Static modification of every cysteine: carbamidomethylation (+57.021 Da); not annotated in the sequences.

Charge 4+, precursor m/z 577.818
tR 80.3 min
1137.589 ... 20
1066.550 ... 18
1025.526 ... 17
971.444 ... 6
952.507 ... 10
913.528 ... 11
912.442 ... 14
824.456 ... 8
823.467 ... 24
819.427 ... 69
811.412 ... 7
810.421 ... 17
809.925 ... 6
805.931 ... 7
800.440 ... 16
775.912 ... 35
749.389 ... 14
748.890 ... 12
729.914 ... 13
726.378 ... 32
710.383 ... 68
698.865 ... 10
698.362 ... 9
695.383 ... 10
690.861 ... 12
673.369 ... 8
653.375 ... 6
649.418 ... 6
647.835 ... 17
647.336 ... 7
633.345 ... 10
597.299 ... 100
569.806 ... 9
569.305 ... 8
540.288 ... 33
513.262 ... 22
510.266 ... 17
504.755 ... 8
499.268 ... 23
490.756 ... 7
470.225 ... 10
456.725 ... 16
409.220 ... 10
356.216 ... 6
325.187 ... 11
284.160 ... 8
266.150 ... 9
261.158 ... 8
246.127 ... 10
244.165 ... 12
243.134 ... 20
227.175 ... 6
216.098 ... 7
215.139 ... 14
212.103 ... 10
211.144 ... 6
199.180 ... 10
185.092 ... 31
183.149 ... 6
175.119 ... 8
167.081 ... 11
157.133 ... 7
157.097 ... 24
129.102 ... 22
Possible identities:
1. NTTGVLLLTNDGDLASKLTHPK (prob. 0.60)
Assigned peaks: 129.102 -> y1-H2O, 749.389 -> y14++ iso1, 244.165 -> y2, 748.890 -> y14++, 913.528 -> b9, 698.865 -> y13++ iso1, 698.362 -> y13++, 216.098 -> b2

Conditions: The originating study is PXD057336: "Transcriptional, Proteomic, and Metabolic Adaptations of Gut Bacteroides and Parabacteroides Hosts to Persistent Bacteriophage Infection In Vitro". Peptides were generated by digestion with trypsin. Run on Orbitrap Exploris 480, fragmented with HCD.